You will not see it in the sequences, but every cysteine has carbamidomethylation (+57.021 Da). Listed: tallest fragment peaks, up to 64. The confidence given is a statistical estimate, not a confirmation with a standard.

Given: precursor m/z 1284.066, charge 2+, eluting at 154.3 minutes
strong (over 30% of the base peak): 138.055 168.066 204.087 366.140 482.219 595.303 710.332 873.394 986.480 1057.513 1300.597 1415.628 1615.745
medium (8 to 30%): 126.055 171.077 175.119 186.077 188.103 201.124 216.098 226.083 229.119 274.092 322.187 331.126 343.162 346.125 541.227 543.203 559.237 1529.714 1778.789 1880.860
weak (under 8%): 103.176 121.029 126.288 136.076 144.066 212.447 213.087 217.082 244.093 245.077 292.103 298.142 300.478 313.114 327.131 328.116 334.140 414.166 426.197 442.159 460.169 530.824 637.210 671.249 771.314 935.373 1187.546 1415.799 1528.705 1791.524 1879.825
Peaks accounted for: 175.12 y1; 322.19 y2; 482.22 y3; 595.30 y4; 710.33 y5; 873.39 y6; 986.48 y7; 1057.51 y8; 1300.60 y10; 1415.63 y11; 1528.71 y12; 1615.75 y13; 229.12 b2; 343.16 b3; 559.24 b5; 426.20 b4-H2O; 541.23 b5-H2O; 671.25 b6-NH3; 771.31 b7-H2O; 935.37 b8-NH3; 201.12 a2; 188.10 int(NT-CO); 216.10 int(NT); 217.08 int(TD); 226.08 int(EN-H2O); 244.09 int(EN); 245.08 int(DE); 313.11 int(NTD-H2O); 328.12 int(TDE-H2O); 331.13 int(NTD); 346.13 int(TDE); 460.17 int(ENTD); 136.08 imm Y
Proposed sequence: VENTDETYSIDNEALYDICFR
Confidence: confident, 99%
Also possible: none in contention
Chemical formula: C110H163N27O42S
Calculated monoisotopic mass: 2566.1170 Da
Explained intensity: 56%
Cleavages seen: 15 of 20
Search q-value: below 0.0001
Protein's organism: Homo sapiens
Observed mass: 2566.117 Da
Residues whose order the peaks leave open: V1-E2, T4-D5, E6-Y8, N12-E13

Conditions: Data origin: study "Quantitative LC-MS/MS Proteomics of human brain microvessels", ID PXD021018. The sample originates from Homo sapiens. The sample: material: brain microvessels; extract: tryptic peptides (FASP). Digestion: trypsin. Instrument and fragmentation method: Q Exactive HF, HCD.